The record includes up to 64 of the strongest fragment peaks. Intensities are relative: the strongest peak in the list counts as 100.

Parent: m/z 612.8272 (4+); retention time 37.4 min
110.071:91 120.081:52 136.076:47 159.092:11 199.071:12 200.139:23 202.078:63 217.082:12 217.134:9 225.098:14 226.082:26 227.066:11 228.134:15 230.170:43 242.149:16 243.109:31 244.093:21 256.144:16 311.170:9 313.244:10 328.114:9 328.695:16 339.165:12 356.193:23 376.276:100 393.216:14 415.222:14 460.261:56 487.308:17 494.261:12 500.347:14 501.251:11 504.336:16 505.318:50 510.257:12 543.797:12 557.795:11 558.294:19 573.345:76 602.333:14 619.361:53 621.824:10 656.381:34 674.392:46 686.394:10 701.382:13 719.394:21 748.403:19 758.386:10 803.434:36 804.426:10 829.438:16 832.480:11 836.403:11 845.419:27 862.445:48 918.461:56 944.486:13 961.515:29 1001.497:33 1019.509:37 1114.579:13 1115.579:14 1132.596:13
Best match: [TMT6plex]-TELTEDTLQNIVNENEK[TMT6plex]
Estimated confidence: very high
PTMs: a TMT 6/10/11-plex tag on the N-terminus and a TMT 6/10/11-plex tag on K17 | Mass error: -0.0 ppm | Explained intensity: 62% | Cleavages seen: 13 of 16 | Protein match: Thioredoxin (EU348_21305, A0A411DT56) | Neutral mass: 2447.280 Da | Stretches of unproven order: T1-E2, Q9-I11
Interpreted peaks: 199.071: internal DT-H2O, 200.139: internal NI-CO, 217.082: internal DT, 226.082: internal NE-H2O, 228.134: internal NI, 230.170: whole tag, 242.149: internal LQ, 243.109: internal QN, 244.093: internal NE, 356.193: internal LQN, 376.276: y_1, 460.261: b_2, 487.308: y_2-H2O, 505.318: y_2, 573.345: b_3, 602.333: y_3-NH3, 619.361: y_3, 656.381: b_4-H2O, 674.392: b_4, 748.403: y_4, 803.434: b_5, 845.419: y_5-NH3, 862.445: y_5, 918.461: b_6, 944.486: y_6-NH3, 961.515: y_6, 1001.497: b_7-H2O, 1019.509: b_7, 1114.579: b_8-H2O, 1115.579: b_8-H2O M+1, 1132.596: b_8

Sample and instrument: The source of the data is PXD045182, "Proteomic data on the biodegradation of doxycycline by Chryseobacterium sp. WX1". The sample is from Chryseobacterium sp. P567. Experimental condition: strain: WX1; material: cells; time: 24 h; medium: doxycycline degradation medium. The sample was digested using trypsin. MS2 spectra: HCD, acquired on Orbitrap Exploris 480.